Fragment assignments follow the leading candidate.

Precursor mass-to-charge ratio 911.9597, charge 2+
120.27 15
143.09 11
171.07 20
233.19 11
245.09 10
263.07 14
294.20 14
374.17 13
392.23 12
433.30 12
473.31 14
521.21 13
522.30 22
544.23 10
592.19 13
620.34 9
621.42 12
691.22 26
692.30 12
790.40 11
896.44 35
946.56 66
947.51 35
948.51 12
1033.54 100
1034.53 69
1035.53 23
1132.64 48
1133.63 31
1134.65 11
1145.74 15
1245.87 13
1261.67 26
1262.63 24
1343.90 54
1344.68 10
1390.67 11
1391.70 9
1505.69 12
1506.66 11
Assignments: 294.20 -> y2 +FK; 522.30 -> y4 +DI; 621.42 -> y5 +V; 946.56 -> y8 +PEV; 1033.54 -> y9 +S; 1132.64 -> y10 +V; 1261.67 -> y11 +E; 1390.67 -> y12 +E; 1505.69 -> y13 +D; 171.07 -> b2 +VA; 433.30 -> b4 +FD; 691.22 -> b6 +EE; 790.40 -> b7 +V; 544.23 -> b5-H2O; 143.09 -> a2; 120.27 -> immonium F; 692.30 -> b6 13C; 947.51 -> y8 13C; 1034.53 -> y9 13C; 1133.63 -> y10 13C; 1262.63 -> y11 13C; 1391.70 -> y12 13C; 1506.66 -> y13 13C
Assignment: VAFDEEVSPEVVDIFK, near certain
Mods: none | Molecular formula: C84H127N17O28 | Precursor mass error: +0.7 ppm | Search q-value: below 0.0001 | Protein's organism: Mus musculus | Precursor neutral mass: 1821.905 Da

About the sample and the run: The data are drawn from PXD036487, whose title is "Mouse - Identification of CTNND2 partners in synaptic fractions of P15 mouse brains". Material from Mus musculus was analysed. Experimental condition: strain: Swiss; material: brain synaptic membrane fraction; time: postnatal day 15. The proteins had been digested by trypsin. How were the spectra acquired? On Orbitrap Fusion, using HCD. Low-resolution MS/MS; allow 0.5 m/z on fragment masses.